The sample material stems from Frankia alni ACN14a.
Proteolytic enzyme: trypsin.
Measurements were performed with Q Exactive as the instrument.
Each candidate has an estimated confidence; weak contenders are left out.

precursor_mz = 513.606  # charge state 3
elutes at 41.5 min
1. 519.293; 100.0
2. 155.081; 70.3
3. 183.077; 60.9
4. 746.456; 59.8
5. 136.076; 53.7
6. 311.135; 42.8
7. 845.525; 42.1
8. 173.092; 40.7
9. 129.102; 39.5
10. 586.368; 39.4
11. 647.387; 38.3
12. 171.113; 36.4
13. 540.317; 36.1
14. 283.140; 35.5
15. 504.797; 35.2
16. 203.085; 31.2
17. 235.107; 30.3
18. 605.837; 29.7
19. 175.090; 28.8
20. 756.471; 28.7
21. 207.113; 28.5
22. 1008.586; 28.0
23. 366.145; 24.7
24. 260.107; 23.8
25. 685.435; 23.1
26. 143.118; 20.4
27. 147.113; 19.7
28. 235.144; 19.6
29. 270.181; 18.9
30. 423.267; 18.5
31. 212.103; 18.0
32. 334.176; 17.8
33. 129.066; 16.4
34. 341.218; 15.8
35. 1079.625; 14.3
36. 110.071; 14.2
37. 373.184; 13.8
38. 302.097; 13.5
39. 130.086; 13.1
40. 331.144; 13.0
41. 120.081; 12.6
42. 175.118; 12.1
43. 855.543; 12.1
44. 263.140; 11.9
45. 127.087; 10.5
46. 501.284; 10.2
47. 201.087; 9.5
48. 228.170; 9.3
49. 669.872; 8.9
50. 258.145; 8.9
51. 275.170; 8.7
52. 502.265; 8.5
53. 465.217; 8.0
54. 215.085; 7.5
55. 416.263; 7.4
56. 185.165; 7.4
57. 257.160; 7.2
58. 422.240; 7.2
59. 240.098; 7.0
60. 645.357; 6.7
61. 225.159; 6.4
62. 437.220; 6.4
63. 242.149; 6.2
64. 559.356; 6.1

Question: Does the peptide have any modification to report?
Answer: None.

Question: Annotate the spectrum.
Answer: y(1) +K = 147.113, y(2) +Q = 275.170, y(3) +F = 422.240, y(4) +P = 519.293, y(5) +K = 647.387, y(6) +V = 746.456, y(7) +V = 845.525, y(7)++ = 423.267, y(8) +Y = 1008.586, y(8)++ = 504.797, y(9) +A = 1079.625, y(9)++ = 540.317, y(10)++ +M = 605.837, y(12)++ +GA = 669.872, b(2) +EA = 201.087, y(1)-H2O = 129.102, y(1)-NH3 = 130.086, y(2)-H2O = 257.160, y(2)-NH3 = 258.145, y(4)-H2O = 501.284, y(4)-NH3 = 502.265, b(2)-H2O = 183.077, b(3)-H2O = 240.098, b(4)-H2O = 311.135, a(2) = 173.092, internal AG = 129.066, internal AM-CO = 175.090, internal AM = 203.085, internal AY-CO = 207.113, internal VK = 228.170, internal AY = 235.107, internal YV-CO = 235.144, internal GAM = 260.107, internal YV = 263.140, internal AGAM = 331.144, internal AYV = 334.176, internal MAY = 366.145, internal PFQ = 373.184, internal MAYV = 465.217, immonium F = 120.081, immonium Y = 136.076

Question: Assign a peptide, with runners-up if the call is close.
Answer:
1. EAGAMAYVVKPFQK	99%

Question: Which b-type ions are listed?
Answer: b2.

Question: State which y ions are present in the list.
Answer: y1, y2, y3, y4, y5, y6, y7, y8, y9, y10 and y12.

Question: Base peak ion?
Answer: Peak at m/z 519.293, assigned y(4): the last 4 residues (PFQK), charge 1+.

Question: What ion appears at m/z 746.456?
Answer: The signal at m/z 746.456 is annotated y(6): the last 6 residues (VKPFQK), charge 1+.